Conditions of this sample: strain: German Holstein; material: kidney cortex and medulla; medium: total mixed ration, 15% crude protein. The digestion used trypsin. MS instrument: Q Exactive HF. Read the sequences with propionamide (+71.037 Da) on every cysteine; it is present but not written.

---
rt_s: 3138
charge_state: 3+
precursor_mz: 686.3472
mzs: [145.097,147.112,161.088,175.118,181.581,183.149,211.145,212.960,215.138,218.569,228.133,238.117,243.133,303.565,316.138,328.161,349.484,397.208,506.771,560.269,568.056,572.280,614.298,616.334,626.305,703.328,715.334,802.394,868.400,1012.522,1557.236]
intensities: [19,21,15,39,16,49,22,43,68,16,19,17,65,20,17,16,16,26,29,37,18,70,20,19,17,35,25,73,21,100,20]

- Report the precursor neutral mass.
  Using (m/z − 1.00728) × 3, the mass is 2056.020 Da.

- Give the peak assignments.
  y1 (147.11) | y3 (397.21) | y4 (560.27) | y5 (703.33) | y6 (802.39) | y8 (1012.52) | y8++ (506.77) | b2 (243.13) | b5 (614.30) | b6 (715.33) | a2 (215.14) | int PL-CO (183.15) | int PL (211.15) | int PLVE(me)Y (616.33)

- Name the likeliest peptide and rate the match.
  LEAYHTQTTPLVE(me)YYSK
Chance of being right: 90%

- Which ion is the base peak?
  m/z: 1012.522 | Ion: y8 | Description: the last 8 residues (PLVEYYSK), charge 1+

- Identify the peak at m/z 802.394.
  m/z 802.394 is assigned as y6, that is, the last 6 residues (VEYYSK), charge 1+.

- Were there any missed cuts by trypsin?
  Zero.

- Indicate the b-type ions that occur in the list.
  b2, b5 and b6.